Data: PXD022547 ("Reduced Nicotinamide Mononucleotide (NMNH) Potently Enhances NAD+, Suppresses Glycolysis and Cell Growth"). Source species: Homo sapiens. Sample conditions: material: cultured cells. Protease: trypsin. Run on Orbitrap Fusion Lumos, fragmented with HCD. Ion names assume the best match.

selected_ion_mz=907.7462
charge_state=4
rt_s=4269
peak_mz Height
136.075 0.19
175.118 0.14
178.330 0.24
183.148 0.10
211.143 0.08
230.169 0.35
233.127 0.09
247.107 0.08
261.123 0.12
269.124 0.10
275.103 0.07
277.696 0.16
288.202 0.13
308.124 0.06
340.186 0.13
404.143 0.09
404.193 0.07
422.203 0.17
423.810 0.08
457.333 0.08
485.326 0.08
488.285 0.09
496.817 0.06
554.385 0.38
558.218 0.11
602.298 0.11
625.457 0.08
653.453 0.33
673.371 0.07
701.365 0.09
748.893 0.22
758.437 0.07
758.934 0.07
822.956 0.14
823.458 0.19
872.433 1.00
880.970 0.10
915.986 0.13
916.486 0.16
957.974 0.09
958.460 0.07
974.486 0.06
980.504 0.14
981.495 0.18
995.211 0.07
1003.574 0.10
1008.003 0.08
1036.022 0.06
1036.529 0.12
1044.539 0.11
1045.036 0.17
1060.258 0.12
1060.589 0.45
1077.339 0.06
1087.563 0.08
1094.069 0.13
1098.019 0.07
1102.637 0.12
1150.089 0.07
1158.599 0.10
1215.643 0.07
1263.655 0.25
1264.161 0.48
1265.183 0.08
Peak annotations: 175.118 = y1 +R; 288.202 = y2 +L; 488.285 = y4 +AE; 974.486 = y8; 1087.563 = y9 +L; 758.437 = y11^2 +AK[TMT6plex]; 822.956 = y12^2 +E; 915.986 = y14^2 +AD; 980.504 = y15^2 +E; 1044.539 = y16^2 +Q; 1094.069 = y17^2 +V; 1158.599 = y18^2 +E; 1263.655 = y20^2 +PL; 1060.258 = y24^3; 1003.574 = b8; 1102.637 = b9 +V; 1036.022 = y16-17^2; 1150.089 = y18-17^2; 269.124 = b4-18; 308.124 = SGY internal; 340.186 = PLE internal; 554.385 = PVK[TMT6plex] internal; 653.453 = PVK[TMT6plex]V internal; 673.371 = DEAK[TMT6plex] internal; 136.075 = Imm-Y; 230.169 = whole tag; 758.934 = y11^2 M+1; 823.458 = y12^2 M+1; 916.486 = y14^2 M+1; 1036.529 = y16-17^2 M+1; 1045.036 = y16^2 M+1; 1264.161 = y20^2 M+1
Match: AASGYPVK[TMT6plex]VPLEVQEADEAK[TMT6plex]LQQTEAELR
Estimated probability: 0.99
Modifications: a TMT 6/10/11-plex tag on K8 and a TMT 6/10/11-plex tag on K20; Formula: C154[13C]8H265N39[15N]2O52; Explained intensity: 52%; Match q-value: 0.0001; Source protein: Valine--tRNA ligase (VARS1, P26640); Protein positions: 1223-1251; Precursor neutral mass: 3626.956 Da; Stretches of unproven order: A1-Y5, P6-K8, P10-L11, A16-D17, A19-K20, Q22-E25, A26-E27